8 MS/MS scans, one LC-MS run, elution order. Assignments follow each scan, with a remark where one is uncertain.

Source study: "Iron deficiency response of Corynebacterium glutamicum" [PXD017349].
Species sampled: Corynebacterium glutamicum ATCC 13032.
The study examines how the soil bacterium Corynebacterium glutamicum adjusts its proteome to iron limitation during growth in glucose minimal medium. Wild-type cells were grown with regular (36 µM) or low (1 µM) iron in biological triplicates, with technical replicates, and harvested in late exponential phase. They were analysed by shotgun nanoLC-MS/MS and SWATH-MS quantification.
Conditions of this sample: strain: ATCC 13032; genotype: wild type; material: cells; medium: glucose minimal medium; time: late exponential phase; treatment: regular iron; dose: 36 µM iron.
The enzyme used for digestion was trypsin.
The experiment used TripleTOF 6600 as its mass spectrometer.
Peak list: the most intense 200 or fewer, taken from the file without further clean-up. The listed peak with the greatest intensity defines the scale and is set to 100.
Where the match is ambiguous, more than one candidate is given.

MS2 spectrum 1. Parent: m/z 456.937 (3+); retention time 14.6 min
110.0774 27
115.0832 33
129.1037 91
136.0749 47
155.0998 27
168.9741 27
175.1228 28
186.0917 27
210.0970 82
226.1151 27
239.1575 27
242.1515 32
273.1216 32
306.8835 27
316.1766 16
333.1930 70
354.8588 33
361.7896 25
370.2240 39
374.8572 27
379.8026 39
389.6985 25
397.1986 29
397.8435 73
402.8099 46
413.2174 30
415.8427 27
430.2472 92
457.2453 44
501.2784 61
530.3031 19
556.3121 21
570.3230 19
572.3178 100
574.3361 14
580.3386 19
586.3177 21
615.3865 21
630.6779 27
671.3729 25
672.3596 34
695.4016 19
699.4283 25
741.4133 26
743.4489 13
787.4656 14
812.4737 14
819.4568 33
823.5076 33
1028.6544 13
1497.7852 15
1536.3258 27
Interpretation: KQLKEAVAAPSAR
Confidence: 90%
Alternative assignments: none in contention
PTMs: none; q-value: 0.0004; Stretches of unproven order: K1-A6, S11-A12
Assignments:
175.1228,y1+
242.1515,AVA internal
333.1930,y3+
413.2174,y4-NH3+
430.2472,y4+
501.2784,y5+
572.3178,y6+
671.3729,y7+

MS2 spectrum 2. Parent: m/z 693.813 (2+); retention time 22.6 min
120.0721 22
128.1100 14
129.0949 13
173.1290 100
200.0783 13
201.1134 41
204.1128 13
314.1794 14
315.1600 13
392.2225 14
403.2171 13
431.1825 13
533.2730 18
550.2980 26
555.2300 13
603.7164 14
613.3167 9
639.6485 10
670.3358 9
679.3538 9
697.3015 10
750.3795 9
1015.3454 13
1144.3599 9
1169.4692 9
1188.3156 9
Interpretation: TVSDSM(ox)AEFAQGK
Confidence: 90%
Alternative assignments: none in contention
PTMs: oxidation on M6; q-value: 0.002; Stretches of unproven order: T1-M6, F9-K13
Assignments:
173.1290,a2+
314.1794,y3-H2O+
315.1600,y3-NH3+
533.2730,y5-NH3+
550.2980,y5+
679.3538,y6+
750.3795,y7+
1169.4692,y11-NH3+

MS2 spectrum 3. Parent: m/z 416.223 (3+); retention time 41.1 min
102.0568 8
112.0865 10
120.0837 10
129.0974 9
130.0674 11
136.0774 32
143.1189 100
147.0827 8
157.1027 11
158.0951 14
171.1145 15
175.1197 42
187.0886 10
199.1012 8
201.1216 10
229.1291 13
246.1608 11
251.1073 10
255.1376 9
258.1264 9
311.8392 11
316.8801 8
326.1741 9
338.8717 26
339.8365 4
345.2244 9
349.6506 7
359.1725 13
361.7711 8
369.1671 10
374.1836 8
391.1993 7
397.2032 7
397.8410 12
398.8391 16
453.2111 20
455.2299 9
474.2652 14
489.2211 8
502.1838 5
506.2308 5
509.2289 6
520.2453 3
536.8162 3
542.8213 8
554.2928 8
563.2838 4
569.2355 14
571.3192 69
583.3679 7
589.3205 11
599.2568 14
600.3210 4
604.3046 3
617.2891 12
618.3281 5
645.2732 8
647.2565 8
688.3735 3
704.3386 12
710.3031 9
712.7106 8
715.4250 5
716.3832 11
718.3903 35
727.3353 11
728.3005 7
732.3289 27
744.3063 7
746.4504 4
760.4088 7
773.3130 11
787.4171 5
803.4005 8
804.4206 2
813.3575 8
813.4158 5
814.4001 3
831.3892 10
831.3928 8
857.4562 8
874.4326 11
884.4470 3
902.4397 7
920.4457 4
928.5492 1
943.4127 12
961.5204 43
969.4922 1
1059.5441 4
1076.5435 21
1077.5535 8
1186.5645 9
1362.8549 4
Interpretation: GLDSRFPEVAR
Confidence: 99%
Alternative assignments: none in contention
PTMs: none; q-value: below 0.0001; Stretches of unproven order: G1-L2, S4-R5
Assignments:
112.0865,immonium R-NH3
120.0837,immonium F
143.1189,a2+
158.0951,y1-NH3+
171.1145,b2+
175.1197,y1+
229.1291,y2-NH3+
246.1608,y2+
326.1741,PEV internal
345.2244,y3+
474.2652,y4+
554.2928,y5-NH3+
571.3192,y5+
718.3903,y6+
857.4562,y7-NH3+
902.4397,b8+
961.5204,y8+
1076.5435,y9+
1077.5535,y9+ isotope

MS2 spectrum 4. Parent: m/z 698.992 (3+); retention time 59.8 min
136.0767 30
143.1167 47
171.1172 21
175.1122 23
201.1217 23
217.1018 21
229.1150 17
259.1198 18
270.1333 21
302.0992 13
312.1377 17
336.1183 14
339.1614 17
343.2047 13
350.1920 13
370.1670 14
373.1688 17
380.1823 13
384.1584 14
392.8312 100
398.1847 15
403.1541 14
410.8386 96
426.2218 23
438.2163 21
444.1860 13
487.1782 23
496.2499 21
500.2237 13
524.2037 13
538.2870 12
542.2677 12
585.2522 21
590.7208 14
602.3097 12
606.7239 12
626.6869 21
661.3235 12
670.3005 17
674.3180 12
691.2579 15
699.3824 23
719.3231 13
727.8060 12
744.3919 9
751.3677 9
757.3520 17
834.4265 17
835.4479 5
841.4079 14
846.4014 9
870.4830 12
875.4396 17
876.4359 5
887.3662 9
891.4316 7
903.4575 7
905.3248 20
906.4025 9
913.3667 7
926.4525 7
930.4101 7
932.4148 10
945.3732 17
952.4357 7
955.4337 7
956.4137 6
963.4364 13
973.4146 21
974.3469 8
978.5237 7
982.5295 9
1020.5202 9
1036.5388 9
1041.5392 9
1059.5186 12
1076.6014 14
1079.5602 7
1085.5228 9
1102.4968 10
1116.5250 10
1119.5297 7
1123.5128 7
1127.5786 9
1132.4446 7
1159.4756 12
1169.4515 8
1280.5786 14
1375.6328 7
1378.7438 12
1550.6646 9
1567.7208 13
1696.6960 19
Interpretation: GLIDELDYGEDQEASRER
Confidence: 90%
Alternative assignments: none in contention
PTMs: none; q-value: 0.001; Stretches of unproven order: G1-L2, D4-E5, Y8-G9, E10-D11, Q12-R18
Assignments:
136.0767,immonium Y
143.1167,a2+
171.1172,b2+
438.2163,y7++
670.3005,y11++
727.8060,y12++
875.4396,y7+
876.4359,y7+ isotope
906.4025,y15++
952.4357,b17-NH3++
973.4146,y8-NH3+
1102.4968,y9-NH3+
1119.5297,y9+
1159.4756,y10-NH3+
1550.6646,y13-NH3+
1567.7208,y13+

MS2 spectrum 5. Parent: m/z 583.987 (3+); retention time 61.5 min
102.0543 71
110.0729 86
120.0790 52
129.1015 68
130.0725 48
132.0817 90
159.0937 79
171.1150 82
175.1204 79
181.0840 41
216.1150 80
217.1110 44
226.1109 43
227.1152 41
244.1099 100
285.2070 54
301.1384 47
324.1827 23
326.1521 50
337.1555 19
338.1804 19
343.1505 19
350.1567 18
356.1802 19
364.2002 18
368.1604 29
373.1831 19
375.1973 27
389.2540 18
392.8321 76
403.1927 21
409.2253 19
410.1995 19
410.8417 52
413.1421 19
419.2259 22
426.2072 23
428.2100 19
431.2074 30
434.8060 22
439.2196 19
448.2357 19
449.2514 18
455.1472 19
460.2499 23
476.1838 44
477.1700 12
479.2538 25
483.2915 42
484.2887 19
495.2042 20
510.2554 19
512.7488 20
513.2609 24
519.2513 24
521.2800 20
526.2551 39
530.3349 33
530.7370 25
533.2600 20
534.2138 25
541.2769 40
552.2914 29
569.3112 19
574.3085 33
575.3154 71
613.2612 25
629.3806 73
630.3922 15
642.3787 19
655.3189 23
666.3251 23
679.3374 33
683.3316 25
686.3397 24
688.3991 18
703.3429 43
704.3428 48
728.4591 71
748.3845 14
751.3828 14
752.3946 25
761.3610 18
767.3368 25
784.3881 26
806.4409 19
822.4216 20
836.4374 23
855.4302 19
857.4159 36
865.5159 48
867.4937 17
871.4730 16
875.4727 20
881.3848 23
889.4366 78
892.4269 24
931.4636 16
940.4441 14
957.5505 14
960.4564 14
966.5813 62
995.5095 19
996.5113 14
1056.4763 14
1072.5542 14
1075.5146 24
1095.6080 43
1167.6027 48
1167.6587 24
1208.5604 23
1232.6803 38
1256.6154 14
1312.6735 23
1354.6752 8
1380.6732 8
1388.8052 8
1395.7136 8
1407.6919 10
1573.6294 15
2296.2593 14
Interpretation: IGALNDAETHVVLIER
Confidence: 90%
Alternative assignments: none in contention
PTMs: none; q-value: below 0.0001; Stretches of unproven order: I1-G2, A3-L4, N5-A7, L13-E15
Assignments:
102.0543,immonium E
110.0729,immonium H
171.1150,b2+
175.1204,y1+
530.3349,y4+
552.2914,b11-H2O++
575.3154,y10-NH3++
728.4591,y6+
784.3881,b8+
865.5159,y7+
966.5813,y8+
1095.6080,y9+
1395.7136,y12+

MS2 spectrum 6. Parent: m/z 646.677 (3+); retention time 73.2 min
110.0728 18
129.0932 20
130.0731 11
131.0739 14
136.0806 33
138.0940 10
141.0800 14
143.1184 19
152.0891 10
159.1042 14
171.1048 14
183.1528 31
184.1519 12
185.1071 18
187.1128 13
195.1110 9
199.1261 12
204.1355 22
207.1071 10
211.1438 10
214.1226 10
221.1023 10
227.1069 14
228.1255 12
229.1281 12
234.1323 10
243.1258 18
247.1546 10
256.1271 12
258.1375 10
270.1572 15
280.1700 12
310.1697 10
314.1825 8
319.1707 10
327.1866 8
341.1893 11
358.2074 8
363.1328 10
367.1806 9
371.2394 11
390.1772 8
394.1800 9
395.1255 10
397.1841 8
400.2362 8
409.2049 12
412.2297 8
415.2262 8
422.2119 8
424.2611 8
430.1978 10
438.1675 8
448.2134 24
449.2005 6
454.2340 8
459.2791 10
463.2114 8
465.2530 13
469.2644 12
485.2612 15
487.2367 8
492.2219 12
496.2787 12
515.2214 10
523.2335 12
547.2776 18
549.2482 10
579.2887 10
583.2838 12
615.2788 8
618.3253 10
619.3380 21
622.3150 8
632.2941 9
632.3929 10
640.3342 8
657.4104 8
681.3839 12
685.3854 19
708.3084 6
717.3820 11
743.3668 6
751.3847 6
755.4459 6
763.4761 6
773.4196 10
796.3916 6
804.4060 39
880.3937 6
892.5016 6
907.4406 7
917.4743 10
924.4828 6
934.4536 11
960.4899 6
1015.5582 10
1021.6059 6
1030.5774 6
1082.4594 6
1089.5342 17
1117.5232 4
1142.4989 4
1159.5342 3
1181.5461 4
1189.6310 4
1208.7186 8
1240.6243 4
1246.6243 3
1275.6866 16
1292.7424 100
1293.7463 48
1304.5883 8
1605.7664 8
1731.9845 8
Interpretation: GTLNVNVPEPISVAVEDGK
Confidence: 60%
Alternative assignments: none in contention
Assignments:
204.1355,y2+
430.1978,y4-H2O+
547.2776,y5+
717.3820,y7+
804.4060,y8+
907.4406,b9-NH3+
924.4828,b9+
1240.6243,y12+

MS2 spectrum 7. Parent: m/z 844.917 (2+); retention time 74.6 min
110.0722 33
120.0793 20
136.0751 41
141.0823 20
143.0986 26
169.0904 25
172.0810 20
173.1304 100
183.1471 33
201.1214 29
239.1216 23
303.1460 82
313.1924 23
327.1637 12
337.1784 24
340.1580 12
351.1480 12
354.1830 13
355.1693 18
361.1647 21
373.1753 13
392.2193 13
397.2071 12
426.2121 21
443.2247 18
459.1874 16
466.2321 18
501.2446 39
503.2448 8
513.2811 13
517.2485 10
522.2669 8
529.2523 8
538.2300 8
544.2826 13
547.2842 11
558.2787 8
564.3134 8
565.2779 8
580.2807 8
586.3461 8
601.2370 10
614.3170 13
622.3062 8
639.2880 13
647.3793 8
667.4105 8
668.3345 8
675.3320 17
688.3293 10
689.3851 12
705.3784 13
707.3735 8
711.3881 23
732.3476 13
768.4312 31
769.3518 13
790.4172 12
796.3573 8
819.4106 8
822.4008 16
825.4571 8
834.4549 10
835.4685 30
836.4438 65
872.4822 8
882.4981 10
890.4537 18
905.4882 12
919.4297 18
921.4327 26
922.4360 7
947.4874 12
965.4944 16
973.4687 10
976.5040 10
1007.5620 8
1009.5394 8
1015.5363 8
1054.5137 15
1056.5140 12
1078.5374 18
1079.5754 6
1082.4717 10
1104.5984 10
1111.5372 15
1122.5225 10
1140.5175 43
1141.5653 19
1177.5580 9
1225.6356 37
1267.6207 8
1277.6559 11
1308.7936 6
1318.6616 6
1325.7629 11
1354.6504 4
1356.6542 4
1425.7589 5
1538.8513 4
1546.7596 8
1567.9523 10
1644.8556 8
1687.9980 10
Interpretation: TVGNAYDSLGPLPTHF
Confidence: 90%
Alternative assignments: none in contention
PTMs: none; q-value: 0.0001; Stretches of unproven order: T1-V2, G3-A5, Y6-L9, P11-L12, P13-T14, H15-F16
Assignments:
110.0722,immonium H
120.0793,immonium F
136.0751,immonium Y
173.1304,a2+
201.1214,b2+
303.1460,y2+
354.1830,b4-H2O+
443.2247,b5+
501.2446,y4+
711.3881,y6+
921.4327,b9+
922.4360,b9+ isotope
1267.6207,b13-H2O+

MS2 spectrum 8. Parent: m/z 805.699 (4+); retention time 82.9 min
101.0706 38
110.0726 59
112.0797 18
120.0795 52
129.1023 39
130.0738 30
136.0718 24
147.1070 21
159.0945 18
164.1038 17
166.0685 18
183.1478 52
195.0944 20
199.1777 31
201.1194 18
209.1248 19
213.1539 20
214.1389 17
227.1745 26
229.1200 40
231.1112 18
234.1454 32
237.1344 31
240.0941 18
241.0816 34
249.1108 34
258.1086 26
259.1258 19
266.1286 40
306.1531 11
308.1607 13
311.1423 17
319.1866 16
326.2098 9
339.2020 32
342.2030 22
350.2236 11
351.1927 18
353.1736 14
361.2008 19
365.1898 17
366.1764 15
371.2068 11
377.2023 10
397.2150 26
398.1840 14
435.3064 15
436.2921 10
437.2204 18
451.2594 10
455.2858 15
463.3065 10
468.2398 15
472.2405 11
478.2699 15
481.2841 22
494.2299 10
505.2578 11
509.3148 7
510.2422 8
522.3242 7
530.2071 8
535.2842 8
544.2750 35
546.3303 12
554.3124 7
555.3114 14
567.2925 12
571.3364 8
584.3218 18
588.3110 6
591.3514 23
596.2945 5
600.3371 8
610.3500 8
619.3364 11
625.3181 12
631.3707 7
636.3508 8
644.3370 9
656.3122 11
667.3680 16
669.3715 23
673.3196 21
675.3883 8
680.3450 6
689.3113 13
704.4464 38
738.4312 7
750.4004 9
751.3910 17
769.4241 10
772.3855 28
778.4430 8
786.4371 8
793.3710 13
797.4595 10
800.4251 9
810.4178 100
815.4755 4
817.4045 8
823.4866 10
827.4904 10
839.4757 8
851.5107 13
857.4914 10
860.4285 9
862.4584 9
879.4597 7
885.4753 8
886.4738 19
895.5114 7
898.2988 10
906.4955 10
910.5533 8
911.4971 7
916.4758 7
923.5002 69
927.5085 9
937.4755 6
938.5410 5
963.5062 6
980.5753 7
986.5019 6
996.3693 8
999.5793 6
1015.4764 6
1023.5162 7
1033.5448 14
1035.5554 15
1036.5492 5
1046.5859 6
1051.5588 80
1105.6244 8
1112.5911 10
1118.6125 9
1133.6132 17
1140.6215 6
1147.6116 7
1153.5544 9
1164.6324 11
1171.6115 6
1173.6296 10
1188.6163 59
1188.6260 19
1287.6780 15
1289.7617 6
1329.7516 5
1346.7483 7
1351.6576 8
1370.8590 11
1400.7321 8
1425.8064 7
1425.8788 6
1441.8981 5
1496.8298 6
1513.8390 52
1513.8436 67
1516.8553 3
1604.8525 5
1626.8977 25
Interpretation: ILVHQLPERAQIDIPLQEQLIVEFYSK
Confidence: 90%
Alternative assignments: none in contention
PTMs: none; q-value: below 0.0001; Stretches of unproven order: V3-H4, P7-I12, I14-L20, S26-K27
Assignments:
101.0706,immonium Q
110.0726,immonium H
120.0795,immonium F
129.1023,y1-H2O+
199.1777,a2+
227.1745,b2+
234.1454,y2+
339.2020,QLP internal
342.2030,IDI internal
365.1898,VHQ internal
397.2150,y3+
435.3064,a4+
455.2858,LIVE internal
463.3065,b4+
544.2750,y4+
591.3514,b5+
619.3364,y10-H2O++
673.3196,y5+
704.4464,b6+
772.3855,y6+
885.4753,y7+
911.4971,y15++
1329.7516,b23-H2O++
1496.8298,b13-NH3+
1513.8436,b13+